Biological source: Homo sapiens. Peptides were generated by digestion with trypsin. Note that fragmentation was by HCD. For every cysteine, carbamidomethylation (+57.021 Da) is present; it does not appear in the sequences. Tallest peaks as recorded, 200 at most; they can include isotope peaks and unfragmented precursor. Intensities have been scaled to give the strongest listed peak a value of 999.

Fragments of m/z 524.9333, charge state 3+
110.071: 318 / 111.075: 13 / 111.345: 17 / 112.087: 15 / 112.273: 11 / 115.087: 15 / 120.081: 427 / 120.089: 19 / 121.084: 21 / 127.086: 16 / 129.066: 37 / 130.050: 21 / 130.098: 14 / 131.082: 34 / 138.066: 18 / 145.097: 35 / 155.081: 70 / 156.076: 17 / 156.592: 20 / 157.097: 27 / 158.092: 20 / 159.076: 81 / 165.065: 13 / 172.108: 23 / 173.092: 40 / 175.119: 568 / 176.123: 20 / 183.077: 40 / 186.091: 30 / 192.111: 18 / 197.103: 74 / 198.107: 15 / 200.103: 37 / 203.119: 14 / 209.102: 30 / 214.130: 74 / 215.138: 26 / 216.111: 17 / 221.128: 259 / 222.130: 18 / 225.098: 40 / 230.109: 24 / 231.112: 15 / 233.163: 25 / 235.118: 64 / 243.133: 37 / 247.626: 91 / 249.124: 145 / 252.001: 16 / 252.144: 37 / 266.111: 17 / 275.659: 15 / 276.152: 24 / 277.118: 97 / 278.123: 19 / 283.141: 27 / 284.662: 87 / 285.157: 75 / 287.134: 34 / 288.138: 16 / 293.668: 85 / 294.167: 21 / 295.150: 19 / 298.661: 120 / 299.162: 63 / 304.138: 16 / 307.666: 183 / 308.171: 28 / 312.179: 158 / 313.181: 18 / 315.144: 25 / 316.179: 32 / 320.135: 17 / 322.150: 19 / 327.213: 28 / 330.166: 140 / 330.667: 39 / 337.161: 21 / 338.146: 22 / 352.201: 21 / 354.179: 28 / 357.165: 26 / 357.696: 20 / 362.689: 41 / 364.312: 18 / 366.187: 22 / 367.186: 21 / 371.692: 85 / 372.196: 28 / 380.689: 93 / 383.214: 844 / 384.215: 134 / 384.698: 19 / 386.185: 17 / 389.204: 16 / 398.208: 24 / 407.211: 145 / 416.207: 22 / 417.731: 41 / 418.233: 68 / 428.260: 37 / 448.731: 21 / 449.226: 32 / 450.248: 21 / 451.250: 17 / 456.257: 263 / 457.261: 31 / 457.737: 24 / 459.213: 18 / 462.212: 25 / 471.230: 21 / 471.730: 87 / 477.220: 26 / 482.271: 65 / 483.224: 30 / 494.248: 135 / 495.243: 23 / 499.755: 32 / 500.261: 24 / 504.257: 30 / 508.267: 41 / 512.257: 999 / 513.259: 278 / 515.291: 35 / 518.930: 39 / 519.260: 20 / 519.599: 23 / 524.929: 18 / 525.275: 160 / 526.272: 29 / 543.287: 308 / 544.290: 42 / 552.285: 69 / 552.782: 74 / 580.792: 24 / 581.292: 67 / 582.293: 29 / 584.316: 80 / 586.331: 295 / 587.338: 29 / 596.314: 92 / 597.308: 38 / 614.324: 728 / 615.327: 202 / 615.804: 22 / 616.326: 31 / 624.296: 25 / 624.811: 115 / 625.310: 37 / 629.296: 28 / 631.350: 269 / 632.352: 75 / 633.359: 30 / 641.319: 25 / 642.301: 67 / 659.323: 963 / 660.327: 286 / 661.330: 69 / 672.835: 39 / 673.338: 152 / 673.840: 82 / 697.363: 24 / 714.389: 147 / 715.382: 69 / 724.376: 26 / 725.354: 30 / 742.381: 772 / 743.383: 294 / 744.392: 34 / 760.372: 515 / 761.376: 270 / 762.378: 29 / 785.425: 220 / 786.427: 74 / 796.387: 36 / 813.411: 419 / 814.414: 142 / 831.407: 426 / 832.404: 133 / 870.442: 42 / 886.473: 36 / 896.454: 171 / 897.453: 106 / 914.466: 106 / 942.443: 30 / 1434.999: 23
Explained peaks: 175.12 [y1 +R] | 312.18 [y2 +H] | 156.59 [y2 2+] | 383.21 [y3 +A] | 192.11 [y3 2+] | 512.26 [y4 +Q(+0.98)] | 659.32 [y5 +F] | 330.17 [y5 2+] | 760.37 [y6 +T] | 380.69 [y6 2+] | 831.41 [y7 +A] | 416.21 [y7 2+] | 214.13 [b2 +GR] | 327.21 [b3 +L] | 456.26 [b4 +E] | 543.29 [b5 +S] | 614.32 [b6 +A] | 307.67 [b6 2+] | 742.38 [b7 +Q] | 371.69 [b7 2+] | 813.41 [b8 +A] | 407.21 [b8 2+] | 914.47 [b9 +T] | 457.74 [b9 2+] | 158.09 [y1-NH3] | 294.17 [y2-H2O] | 295.15 [y2-NH3] | 366.19 [y3-NH3] | 494.25 [y4-H2O] | 642.30 [y5-NH3] | 942.44 [y8-NH3] | 471.23 [y8-H2O 2+] | 197.10 [b2-NH3] | 596.31 [b6-H2O] | 298.66 [b6-H2O 2+] | 724.38 [b7-H2O] | 725.35 [b7-NH3] | 362.69 [b7-H2O 2+] | 796.39 [b8-NH3] | 398.21 [b8-H2O 2+] | 896.45 [b9-H2O] | 448.73 [b9-H2O 2+] | 449.23 [b9-NH3 2+] | 428.26 [a4] | 515.29 [a5] | 586.33 [a6] | 714.39 [a7] | 785.43 [a8] | 886.47 [a9] | 518.93 [parent-H2O 3+] | 524.93 [parent 3+] | 131.08 [int SA-CO] | 145.10 [int AT-CO] | 155.08 [int AT-H2O] | 159.08 [int SA] | 172.11 [int AQ-CO] | 173.09 [int AT] | 200.10 [int AQ] | 209.10 [int AH] | 215.14 [int LE-CO] | 221.13 [int TF-CO] | 231.11 [int TF-H2O] | 243.13 [int LE] | 249.12 [int TF] | 277.12 [int FQ(+0.98)] | 287.13 [int SAQ] | 338.15 [int Q(+0.98)AH] | 110.07 [immonium H] | 112.09 [immonium R-NH3] | 120.08 [immonium F] | 111.08 [immonium H M+1] | 121.08 [immonium F M+1] | 176.12 [y1 M+1] | 198.11 [b2-NH3 M+1] | 222.13 [int TF-CO M+1] | 278.12 [int FQ(+0.98) M+1] | 299.16 [b6-H2O 2+ M+1] | 308.17 [b6 2+ M+1] | 313.18 [y2 M+1] | 330.67 [y5 2+ M+1] | 372.20 [b7 2+ M+1] | 384.22 [y3 M+1] | 457.26 [b4 M+1] | 513.26 [y4 M+1] | 519.26 [parent-H2O 3+ M+1] | 519.60 [parent-H2O 3+ M+2] | 544.29 [b5 M+1] | 587.34 [a6 M+1] | 615.33 [b6 M+1] | 616.33 [b6 M+2] | 660.33 [y5 M+1] | 661.33 [y5 M+2] | 743.38 [b7 M+1] | 744.39 [b7 M+2] | 761.38 [y6 M+1] | 762.38 [y6 M+2] | 786.43 [a8 M+1] | 814.41 [b8 M+1] | 832.40 [y7 M+1] | 897.45 [b9-H2O M+1]
Interpretation: GRLESAQATFQ(+0.98)AHR (confidence 0.99)
Calculated mass: 1571.7805 Da
Backbone bonds with an ion: 12 of 13
Protein: Arfaptin-2 (ARFIP2, P53365)
Precursor neutral mass: 1571.778 Da